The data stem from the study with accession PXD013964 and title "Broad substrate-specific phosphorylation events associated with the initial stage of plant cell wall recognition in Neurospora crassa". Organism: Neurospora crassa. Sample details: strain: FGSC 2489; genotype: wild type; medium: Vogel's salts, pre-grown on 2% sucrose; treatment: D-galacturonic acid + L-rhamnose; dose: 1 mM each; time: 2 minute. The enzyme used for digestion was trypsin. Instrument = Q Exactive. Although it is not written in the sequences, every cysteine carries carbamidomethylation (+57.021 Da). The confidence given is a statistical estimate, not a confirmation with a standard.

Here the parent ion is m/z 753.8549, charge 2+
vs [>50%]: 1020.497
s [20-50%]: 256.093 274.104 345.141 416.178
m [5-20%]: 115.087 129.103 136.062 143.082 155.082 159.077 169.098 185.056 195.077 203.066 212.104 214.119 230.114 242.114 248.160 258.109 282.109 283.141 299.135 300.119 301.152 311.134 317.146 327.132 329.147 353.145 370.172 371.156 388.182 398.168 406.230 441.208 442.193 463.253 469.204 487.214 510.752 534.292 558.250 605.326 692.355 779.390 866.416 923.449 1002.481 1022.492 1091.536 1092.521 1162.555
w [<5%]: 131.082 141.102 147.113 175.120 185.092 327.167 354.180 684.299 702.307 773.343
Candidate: DSAAAAPGSSSAAGSATK, firm
Modifications: none
Molecular formula: C59H99N19O27
Monoisotopic mass: 1505.6958 Da
Error: -0.4 ppm
Intensity explained: 78%
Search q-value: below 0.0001
Order taken from the database: D1-S2, S15-A16
Ions assigned:
int AA-CO 115.087
y1-H2O 129.103
int SA-CO 131.082
int AP-CO 141.102
int AA 143.082
y1 147.113
int PG 155.082
int SA 159.077
int AP 169.098
b2-H2O 185.056
b2 203.066
int SAA-H2O 212.104
int AAA 214.119
int SAA 230.114
int PGS 242.114
y2 248.160
b3-H2O 256.093
b3 274.104
int SAAA 301.152
a4 317.146
b4-H2O 327.132
int PGSS 329.147
b4 345.141
a5 388.182
b5-H2O 398.168
y4 406.230
b5 416.178
y5 463.253
b6-H2O 469.204
b6 487.214
y12++ 510.752
y6 534.292
y7 605.326
y8 692.355
y9 779.390
y10 866.416
y11 923.449
y12-H2O 1002.481
y12 1020.497
y13 1091.536